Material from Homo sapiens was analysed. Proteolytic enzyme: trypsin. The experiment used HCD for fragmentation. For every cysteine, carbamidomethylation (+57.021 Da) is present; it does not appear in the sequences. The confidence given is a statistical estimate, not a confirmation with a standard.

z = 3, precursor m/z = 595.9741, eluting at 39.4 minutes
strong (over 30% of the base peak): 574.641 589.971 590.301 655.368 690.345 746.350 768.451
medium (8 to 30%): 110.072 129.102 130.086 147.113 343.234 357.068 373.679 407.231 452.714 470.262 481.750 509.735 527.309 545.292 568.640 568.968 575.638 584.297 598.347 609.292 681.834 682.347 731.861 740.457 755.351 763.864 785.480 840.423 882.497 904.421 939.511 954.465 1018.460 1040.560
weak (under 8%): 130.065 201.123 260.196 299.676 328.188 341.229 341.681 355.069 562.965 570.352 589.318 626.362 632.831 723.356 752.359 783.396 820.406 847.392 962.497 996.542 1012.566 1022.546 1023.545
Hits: {"RLAWAGLNGTHSDM[Oxidation]LK": 0.99}
Modified residues: oxidation on M14 | Backbone bonds with an ion: 13 of 15 | From protein: Mitogen-activated protein kinase kinase kinase 19 (MAP3K19, Q56UN5) | Protein's organism: Homo sapiens | Precursor neutral mass: 1784.900 Da
Peak labels: {"y1 +K": 147.113, "y2 +L": 260.196, "y3 +M[Oxidation]": 407.231, "y5 +SD": 609.292, "y6 +H": 746.350, "y6++": 373.679, "y7 +T": 847.392, "y8 +G": 904.421, "y8++": 452.714, "y9 +N": 1018.460, "y9++": 509.735, "b3 +RLA": 341.229, "b4 +W": 527.309, "b5 +A": 598.347, "b5++": 299.676, "b6 +G": 655.368, "b6++": 328.188, "b7 +L": 768.451, "b8 +N": 882.497, "b9 +G": 939.511, "b9++": 470.262, "b10 +T": 1040.560, "b11++ +H": 589.318, "b12++ +S": 632.831, "b13++ +D": 690.345, "b14++ +M[Oxidation]": 763.864, "b15++ +L": 820.406, "y1-H2O": 129.102, "y1-NH3": 130.086, "y3-CH4SO": 343.234, "y5-CH4SO": 545.292, "y6-CH4SO": 682.347, "y6-CH4SO++": 341.681, "y7-CH4SO": 783.396, "y8-CH4SO": 840.423, "y9-CH4SO": 954.465, "b10-H2O": 1022.546, "b10-NH3": 1023.545, "b13-NH3++": 681.834, "b14-NH3++": 755.351, "a5": 570.352, "a7": 740.457, "a10": 1012.566, "parent-CH4SO+++": 574.641, "parent-H2O+++": 589.971, "parent-NH3+++": 590.301, "imm(H)": 110.072}